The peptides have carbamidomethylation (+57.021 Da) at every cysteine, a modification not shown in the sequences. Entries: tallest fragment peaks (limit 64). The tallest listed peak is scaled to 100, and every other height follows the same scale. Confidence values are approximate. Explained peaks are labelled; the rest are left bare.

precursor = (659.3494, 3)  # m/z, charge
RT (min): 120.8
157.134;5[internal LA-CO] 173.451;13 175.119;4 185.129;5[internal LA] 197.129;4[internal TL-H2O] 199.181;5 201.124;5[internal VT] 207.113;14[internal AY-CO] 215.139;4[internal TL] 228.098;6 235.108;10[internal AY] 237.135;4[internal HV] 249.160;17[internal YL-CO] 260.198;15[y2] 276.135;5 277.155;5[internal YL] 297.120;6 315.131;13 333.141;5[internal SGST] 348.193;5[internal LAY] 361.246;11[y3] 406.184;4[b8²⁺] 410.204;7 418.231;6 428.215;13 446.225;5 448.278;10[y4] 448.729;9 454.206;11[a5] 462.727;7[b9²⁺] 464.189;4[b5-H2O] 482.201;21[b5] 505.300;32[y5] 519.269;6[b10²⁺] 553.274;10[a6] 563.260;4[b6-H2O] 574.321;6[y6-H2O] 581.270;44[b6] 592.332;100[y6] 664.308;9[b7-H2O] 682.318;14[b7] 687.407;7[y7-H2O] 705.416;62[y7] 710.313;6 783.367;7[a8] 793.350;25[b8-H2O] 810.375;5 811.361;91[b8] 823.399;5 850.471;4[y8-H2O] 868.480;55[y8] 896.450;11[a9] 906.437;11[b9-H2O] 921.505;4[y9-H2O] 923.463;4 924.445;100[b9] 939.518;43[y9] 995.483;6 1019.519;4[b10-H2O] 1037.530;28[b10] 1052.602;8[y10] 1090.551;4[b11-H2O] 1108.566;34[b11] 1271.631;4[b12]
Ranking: {"TGN(deam)AHVTEILAYLSGSTLK": "high, 90%"}
Monoisotopic mass: 1975.0262 Da
Intensity explained: 88%
Cleavages seen: 13 of 18
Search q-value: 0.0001
Taxon: Fusobacterium nucleatum

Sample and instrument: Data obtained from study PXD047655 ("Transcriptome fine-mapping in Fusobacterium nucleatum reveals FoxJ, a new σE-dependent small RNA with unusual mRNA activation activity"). Sample source (organism): Fusobacterium nucleatum subsp. nucleatum ATCC 23726. Conditions of this sample: strain: ATCC 23726; material: cells; genome: NZ_CP028109.1. Proteins were proteolysed with trypsin. For these measurements the instrument was Orbitrap Fusion and fragmentation was done by HCD.